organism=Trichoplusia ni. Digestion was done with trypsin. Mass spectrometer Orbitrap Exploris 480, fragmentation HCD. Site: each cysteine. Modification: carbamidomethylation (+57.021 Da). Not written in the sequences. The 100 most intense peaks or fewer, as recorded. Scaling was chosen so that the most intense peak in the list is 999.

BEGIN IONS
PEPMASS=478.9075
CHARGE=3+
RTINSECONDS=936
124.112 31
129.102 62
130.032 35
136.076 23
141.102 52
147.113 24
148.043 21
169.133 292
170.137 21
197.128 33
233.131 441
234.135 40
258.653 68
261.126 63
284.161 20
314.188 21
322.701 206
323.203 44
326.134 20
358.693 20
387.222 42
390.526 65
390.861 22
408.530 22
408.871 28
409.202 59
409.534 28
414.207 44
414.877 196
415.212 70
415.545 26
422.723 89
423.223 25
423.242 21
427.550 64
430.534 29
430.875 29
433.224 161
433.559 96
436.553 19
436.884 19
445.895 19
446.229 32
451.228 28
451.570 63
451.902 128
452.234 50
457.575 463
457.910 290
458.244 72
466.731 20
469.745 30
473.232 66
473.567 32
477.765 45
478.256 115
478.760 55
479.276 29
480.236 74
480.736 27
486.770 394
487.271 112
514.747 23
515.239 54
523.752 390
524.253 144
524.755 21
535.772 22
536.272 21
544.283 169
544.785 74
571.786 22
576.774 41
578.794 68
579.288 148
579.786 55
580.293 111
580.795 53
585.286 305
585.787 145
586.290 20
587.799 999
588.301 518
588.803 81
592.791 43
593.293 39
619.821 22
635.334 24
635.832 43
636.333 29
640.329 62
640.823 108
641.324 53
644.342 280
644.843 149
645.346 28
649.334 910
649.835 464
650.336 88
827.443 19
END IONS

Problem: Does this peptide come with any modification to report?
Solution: Yes, list oxidation on M1.

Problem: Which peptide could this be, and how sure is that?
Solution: M(+15.99)LSDQAEARRNK
Est. probability: 99%
Not ruled out: none

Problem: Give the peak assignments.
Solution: 129.10 (y1-H2O) | 147.11 (y1) | 197.13 (b2-CH4SO) | 233.13 (a2) | 234.14 (a2 M+1) | 261.13 (b2) | 284.16 (b3-CH4SO) | 314.19 (y5-NH3^2+) | 322.70 (y5^2+) | 323.20 (y5^2+ M+1) | 387.22 (y6^2+) | 457.58 (precursor-CH4SO^3+) | 457.91 (precursor-CH4SO^3+ M+1) | 458.24 (precursor-CH4SO^3+ M+2) | 473.23 (precursor-NH3^3+) | 473.57 (precursor-NH3^3+ M+1) | 486.77 (y8^2+) | 487.27 (y8^2+ M+1) | 535.77 (y9-NH3^2+) | 536.27 (y9-NH3^2+ M+1) | 544.28 (y9^2+) | 544.79 (y9^2+ M+1) | 578.79 (y10-H2O^2+) | 579.29 (y10-NH3^2+) | 579.79 (y10-NH3^2+ M+1) | 587.80 (y10^2+) | 588.30 (y10^2+ M+1) | 588.80 (y10^2+ M+2) | 635.33 (y11-H2O^2+) | 635.83 (y11-NH3^2+) | 636.33 (y11-NH3^2+ M+1) | 644.34 (y11^2+) | 644.84 (y11^2+ M+1) | 645.35 (y11^2+ M+2) | 827.44 (y7-NH3)

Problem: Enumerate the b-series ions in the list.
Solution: b2.

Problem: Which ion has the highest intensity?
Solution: The peak at m/z 587.799 is the ion y10^2+, which here means the last 10 residues (SDQAEARRNK), charge 2+.

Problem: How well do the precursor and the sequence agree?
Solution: We calculate m/z 478.9088, so the error is -2.7 ppm.

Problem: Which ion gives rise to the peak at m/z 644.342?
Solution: m/z 644.342 corresponds to y11^2+, i.e. the last 11 residues (LSDQAEARRNK), charge 2+.